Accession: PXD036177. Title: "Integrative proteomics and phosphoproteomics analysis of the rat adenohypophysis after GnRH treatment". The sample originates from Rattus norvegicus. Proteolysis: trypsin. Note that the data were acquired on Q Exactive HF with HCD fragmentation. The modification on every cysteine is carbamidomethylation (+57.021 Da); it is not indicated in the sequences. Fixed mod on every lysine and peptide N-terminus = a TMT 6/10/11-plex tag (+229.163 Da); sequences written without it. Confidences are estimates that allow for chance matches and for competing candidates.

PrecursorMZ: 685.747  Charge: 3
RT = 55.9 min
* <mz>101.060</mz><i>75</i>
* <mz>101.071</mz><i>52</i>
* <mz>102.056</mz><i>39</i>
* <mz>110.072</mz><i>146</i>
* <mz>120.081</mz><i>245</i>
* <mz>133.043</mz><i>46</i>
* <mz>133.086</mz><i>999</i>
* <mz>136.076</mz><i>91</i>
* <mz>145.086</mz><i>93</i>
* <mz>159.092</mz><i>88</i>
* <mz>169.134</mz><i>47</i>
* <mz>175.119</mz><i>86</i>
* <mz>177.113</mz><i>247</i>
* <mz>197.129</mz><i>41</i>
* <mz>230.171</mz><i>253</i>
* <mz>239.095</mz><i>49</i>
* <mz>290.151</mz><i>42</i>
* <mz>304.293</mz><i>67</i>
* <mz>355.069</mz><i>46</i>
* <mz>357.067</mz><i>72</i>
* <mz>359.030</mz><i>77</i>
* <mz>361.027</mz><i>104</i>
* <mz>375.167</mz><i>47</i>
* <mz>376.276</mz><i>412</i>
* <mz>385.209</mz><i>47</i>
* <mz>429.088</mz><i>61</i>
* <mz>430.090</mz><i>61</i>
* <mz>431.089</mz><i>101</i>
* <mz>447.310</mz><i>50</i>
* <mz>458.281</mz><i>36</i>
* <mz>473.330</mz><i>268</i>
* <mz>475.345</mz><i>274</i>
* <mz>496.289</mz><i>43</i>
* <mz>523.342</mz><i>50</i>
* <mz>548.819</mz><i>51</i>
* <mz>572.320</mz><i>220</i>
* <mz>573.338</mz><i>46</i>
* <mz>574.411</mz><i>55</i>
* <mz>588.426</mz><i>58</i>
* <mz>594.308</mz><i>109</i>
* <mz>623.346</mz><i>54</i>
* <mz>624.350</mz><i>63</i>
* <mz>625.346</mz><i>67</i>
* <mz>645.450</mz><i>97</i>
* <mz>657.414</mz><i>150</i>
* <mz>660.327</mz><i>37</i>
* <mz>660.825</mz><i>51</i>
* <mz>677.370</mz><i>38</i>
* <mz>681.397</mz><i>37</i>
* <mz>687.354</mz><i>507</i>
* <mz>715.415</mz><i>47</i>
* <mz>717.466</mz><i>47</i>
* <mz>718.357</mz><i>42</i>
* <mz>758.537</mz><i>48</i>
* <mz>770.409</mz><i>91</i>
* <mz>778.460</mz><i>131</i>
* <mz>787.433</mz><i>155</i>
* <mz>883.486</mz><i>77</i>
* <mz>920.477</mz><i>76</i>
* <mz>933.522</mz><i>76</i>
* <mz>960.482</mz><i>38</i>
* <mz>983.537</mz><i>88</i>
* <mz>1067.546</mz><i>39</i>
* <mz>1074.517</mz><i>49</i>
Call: MLPSEPVLLEELVK
Estimated confidence: highly likely
Other contenders: none close
Mods: only the fixed ones
Backbone bonds with an ion: 6 of 13
Protein's organism: Rattus norvegicus
Peak labels:
* 102.056 = imm(E)
* 230.171 = whole tag
* 376.276 = y1
* 475.345 = y2
* 588.426 = y3
* 717.466 = y4
* 787.433 = b5
* 983.537 = b7